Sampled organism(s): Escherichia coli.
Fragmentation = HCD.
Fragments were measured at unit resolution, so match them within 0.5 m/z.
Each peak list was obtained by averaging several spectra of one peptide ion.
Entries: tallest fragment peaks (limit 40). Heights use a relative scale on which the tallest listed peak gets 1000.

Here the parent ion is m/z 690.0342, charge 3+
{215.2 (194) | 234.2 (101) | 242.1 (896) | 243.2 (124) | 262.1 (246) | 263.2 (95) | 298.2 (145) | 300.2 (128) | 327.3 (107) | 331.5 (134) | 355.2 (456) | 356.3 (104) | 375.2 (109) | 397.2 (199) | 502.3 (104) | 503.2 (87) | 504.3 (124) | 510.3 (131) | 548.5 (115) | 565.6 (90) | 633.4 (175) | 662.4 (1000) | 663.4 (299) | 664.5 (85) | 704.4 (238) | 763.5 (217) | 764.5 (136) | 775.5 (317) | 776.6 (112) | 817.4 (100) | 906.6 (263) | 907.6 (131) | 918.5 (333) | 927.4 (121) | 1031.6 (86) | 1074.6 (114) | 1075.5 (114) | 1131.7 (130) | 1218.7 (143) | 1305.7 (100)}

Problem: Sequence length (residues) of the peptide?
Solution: It contains 19 residues.

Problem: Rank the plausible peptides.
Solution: (ac)-AQIFNFSSGPAMLPAEVL(+6)K
Confidence in the match: 99%

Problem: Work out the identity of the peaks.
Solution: y6 at 662.4, y7 at 775.5, y8 at 906.6, y10 at 1074.6, y11 at 1131.7, y12 at 1218.7, y13 at 1305.7, b2 at 242.1, b3 at 355.2, b4 at 502.3, b6 at 763.5, a3 at 327.3, b3 13C at 356.3, y6 13C at 663.4, b6 13C at 764.5, y7 13C at 776.6, y8 13C at 907.6